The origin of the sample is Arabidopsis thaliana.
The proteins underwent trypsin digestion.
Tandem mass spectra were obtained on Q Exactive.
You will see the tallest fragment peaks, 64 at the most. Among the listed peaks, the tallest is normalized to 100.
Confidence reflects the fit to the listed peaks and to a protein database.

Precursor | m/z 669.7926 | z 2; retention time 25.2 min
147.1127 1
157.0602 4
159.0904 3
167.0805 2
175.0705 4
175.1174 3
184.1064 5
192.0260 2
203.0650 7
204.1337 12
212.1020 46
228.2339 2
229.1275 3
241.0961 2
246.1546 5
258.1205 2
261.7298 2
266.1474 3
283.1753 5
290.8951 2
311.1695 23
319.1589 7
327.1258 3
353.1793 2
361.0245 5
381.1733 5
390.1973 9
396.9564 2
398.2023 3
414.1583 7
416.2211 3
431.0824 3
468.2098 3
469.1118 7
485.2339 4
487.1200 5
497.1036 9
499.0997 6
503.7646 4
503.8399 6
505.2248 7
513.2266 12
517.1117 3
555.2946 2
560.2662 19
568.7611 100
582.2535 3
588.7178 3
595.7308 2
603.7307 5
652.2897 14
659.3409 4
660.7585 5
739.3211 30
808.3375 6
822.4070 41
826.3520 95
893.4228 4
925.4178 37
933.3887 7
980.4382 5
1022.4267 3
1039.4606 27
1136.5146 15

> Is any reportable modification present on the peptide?
No, nothing to report.

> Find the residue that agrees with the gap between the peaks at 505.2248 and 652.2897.
The peaks are 147.0649 apart, matching phenylalanine (F) with residue mass 147.0684.

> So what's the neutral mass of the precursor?
1337.571 Da, the result of (m/z minus 1.00728) times 2.

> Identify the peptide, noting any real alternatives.
SDPNVSSFDADGK
Certainty: 0.99

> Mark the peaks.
[(147.11, "y1+"), (204.13, "y2+"), (319.16, "y3+"), (390.20, "y4+"), (505.22, "y5+"), (652.29, "y6+"), (739.32, "y7+"), (826.35, "y8+"), (925.42, "y9+"), (1039.46, "y10+"), (1136.51, "y11+"), (568.76, "y11++"), (203.07, "b2+"), (414.16, "b4+"), (513.23, "b5+"), (808.34, "y8-H2O+"), (1022.43, "y10-NH3+"), (582.25, "b6-H2O+"), (175.07, "a2+"), (485.23, "a5+"), (184.11, "internal PN-CO"), (212.10, "internal PN"), (311.17, "internal PNV"), (327.13, "internal DPN"), (398.20, "internal PNVS")]

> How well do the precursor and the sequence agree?
Theoretical m/z 669.7940; mass error -2.2 ppm.

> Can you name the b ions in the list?
b2, b4 and b5.

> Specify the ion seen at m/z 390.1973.
At m/z 390.1973: y4+, corresponding to the last 4 residues (ADGK), charge 1+.

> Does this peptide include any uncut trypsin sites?
There are none.